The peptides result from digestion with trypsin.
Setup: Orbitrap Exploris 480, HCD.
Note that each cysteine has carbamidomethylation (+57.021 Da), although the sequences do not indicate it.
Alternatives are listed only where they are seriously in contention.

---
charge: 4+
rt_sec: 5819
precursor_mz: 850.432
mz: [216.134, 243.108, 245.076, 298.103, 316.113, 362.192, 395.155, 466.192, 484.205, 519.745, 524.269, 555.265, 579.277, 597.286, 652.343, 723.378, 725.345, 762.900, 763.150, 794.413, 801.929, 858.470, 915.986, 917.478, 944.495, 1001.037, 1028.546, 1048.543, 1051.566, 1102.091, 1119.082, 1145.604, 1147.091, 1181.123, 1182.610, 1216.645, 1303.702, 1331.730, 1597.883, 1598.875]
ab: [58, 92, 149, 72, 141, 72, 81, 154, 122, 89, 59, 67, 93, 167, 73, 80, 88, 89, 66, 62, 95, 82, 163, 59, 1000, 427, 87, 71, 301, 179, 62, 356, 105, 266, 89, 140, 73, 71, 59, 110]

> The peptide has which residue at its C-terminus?
Residue: lysine (K).

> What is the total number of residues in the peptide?
33 amino acid residues.

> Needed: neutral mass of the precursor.
The neutral mass is 3397.699 Da, from (m/z − 1.00728) × 4.

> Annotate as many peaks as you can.
y9 = 1048.543, y12 = 1303.702, y15 2+ = 801.929, y16 2+ = 858.470, y17 2+ = 915.986, y18 2+ = 944.495, y19 2+ = 1001.037, y20 2+ = 1051.566, y21 2+ = 1102.091, y22 2+ = 1145.604, y23 2+ = 1181.123, y24 2+ = 1216.645, y30 3+ = 1028.546, b2 = 245.076, b3 = 316.113, b5 = 484.205, b6 = 597.286, b7 = 725.345, b3-H2O = 298.103, b4-H2O = 395.155, b5-H2O = 466.192, b6-H2O = 579.277, int(QN) = 243.108, int(PAIQNQ) = 652.343

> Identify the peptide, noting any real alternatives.
- EDAPAIQNQAASTTLGDIDALAALKEQMEAGKK | near certain

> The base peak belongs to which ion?
The signal at m/z 944.495 corresponds to y18 2+, namely the last 18 residues (GDIDALAALKEQMEAGKK), charge 2+.

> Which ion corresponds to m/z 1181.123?
The peak at m/z 1181.123 is the ion y23 2+, which here means the last 23 residues (ASTTLGDIDALAALKEQMEAGKK), charge 2+.

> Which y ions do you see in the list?
y9, y12, y15, y16, y17, y18, y19, y20, y21, y22, y23, y24 and y30.

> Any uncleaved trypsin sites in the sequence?
Yes; the enzyme missed 2, after K25 and K32.